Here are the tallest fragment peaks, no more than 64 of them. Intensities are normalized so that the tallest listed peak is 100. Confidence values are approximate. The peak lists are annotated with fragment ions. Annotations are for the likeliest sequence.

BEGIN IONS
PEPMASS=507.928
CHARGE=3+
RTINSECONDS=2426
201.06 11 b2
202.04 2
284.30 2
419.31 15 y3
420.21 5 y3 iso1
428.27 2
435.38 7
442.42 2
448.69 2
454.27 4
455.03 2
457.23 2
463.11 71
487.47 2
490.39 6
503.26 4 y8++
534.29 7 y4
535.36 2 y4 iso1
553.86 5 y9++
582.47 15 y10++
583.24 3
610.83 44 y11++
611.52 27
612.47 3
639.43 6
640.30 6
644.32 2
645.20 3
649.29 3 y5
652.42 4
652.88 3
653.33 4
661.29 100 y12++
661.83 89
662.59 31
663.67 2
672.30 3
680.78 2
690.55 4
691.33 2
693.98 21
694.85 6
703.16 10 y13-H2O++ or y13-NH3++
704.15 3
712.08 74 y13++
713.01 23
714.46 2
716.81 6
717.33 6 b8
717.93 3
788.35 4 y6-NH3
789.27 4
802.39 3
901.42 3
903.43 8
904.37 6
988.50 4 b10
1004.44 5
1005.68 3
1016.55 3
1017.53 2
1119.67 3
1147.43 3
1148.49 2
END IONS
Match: VTTGGTSLRDDIMR
ID confidence: 0.99
Modifications: none | Formula: C61H108N20O23S | Intensity explained: 43% | Bond coverage: 10 of 13 | Observed mass: 1520.762 Da

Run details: In terms of species, the sample is from Arabidopsis thaliana. The protease here was trypsin. The peptide ions were fragmented by HCD; the mass spectrometer was Orbitrap Fusion. Fragment masses are of low resolution, good to about 0.5 m/z.